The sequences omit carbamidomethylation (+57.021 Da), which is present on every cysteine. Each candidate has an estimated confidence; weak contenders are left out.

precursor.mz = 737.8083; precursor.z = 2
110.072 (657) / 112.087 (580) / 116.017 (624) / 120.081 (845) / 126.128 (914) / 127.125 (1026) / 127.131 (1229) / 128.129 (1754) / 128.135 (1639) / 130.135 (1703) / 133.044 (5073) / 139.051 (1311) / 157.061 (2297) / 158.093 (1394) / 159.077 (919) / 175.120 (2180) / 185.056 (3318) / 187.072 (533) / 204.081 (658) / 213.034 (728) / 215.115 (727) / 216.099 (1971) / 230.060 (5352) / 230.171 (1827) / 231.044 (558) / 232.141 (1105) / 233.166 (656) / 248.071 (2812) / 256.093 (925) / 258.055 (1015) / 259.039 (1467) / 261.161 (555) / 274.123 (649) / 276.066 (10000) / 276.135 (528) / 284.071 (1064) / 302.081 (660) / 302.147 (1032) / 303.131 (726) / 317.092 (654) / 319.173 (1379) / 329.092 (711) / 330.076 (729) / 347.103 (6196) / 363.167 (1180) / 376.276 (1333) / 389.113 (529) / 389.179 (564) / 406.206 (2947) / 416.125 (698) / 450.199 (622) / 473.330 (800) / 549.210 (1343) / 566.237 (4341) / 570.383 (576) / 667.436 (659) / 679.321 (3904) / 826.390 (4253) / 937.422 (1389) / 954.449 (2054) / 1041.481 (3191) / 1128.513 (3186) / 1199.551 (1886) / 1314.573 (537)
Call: CN[+0.9840]ASSQFLCSSGR
Certainty: very strong, 99%
Formula: C57H91N19O23S2; Calculated monoisotopic mass: 1473.5977 Da; Matched intensity: 70%; From protein: Prolow-density lipoprotein receptor-related protein 1 (Lrp1, Q91ZX7); Position in protein: 2905-2917; Precursor neutral mass: 1473.602 Da
Annotated peaks: y1 at 175.120, y2 at 232.141, y3 at 319.173, y4 at 406.206, y5 at 566.237, y6 at 679.321, y7 at 826.390, y8 at 954.449, y9 at 1041.481, y10 at 1128.513, y11 at 1199.551, y12 at 1314.573, b2 at 276.066, b3 at 347.103, y1-17 at 158.093, y2-17 at 215.115, y3-17 at 302.147, y4-17 at 389.179, y5-17 at 549.210, y8-17 at 937.422, b2-18 at 258.055, b2-17 at 259.039, b3-18 at 329.092, b3-17 at 330.076, b4-18 at 416.125, a1 at 133.044, a2 at 248.071, int AS at 159.077, int N[+0.9840]A at 187.072, int SQ at 216.099, int FL-28 at 233.166, int FL at 261.161, int LC at 274.123, int QF at 276.135, int SSQ at 303.131, int SQF at 363.167, int SSQF at 450.199, Imm-R-17 at 112.087, Imm-F at 120.081

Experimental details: Source organism: Mus musculus. The sample: strain: C57BL/6J; material: pancreatic islets.